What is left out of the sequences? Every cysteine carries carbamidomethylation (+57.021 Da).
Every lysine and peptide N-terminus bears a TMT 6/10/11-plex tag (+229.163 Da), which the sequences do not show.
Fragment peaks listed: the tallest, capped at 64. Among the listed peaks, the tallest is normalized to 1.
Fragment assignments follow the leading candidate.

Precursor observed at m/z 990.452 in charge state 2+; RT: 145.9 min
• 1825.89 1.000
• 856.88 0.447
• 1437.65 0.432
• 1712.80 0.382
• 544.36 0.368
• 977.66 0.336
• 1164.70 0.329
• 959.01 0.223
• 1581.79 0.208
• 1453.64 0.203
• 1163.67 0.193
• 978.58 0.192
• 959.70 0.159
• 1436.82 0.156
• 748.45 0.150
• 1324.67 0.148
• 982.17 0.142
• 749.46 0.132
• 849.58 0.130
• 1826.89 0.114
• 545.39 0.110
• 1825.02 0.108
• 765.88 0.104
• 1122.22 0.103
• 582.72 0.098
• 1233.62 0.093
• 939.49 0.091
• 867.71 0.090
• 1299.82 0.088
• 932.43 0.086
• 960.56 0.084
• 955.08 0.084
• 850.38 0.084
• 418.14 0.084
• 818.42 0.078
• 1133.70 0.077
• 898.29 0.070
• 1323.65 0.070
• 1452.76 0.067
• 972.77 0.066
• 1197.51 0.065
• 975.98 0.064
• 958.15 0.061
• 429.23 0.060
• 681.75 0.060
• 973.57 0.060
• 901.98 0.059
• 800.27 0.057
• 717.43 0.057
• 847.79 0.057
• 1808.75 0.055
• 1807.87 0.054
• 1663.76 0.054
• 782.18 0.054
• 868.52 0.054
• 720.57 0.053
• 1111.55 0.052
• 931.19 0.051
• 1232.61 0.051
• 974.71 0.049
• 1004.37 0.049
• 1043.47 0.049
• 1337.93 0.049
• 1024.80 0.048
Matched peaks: {"y9": 1232.61, "y11 +GF": 1436.82, "b2 +AQ": 429.23, "b3 +D": 544.36, "b5 +GF": 748.45, "b6 +T": 849.58, "b7 +Q": 977.66, "b8 +W": 1163.67, "b9 +C": 1323.65, "b10 +E": 1452.76, "b13 +QML": 1825.02, "b7-H2O": 959.70, "b13-NH3": 1807.87, "a5": 720.57, "b3+i": 545.39, "b6+i": 850.38, "b7+i": 978.58, "b13-NH3+i": 1808.75}
Best candidate: AQDGFTQWCEQMLH (confidence 99%)
Elemental formula: C83[13C]4H127N22[15N]O26S2 | Calculated mass: 1978.8869 Da | Backbone bonds with an ion: 9 of 13 | Protein: GRB10-interacting GYF protein 2 (GIGYF2, Q6Y7W6) | Taxon: Homo sapiens | Termini: one end was not made by the enzyme | Order not fixed by the main ion series: A1-Q2, G4-F5, Q11-L13

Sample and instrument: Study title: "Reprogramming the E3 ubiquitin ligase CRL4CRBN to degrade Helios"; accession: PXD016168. Biological source: Homo sapiens. The enzyme used for digestion was trypsin. Fragmentation: CID; instrument: Orbitrap Fusion Lumos. Fragment m/z values are accurate only to about 0.5.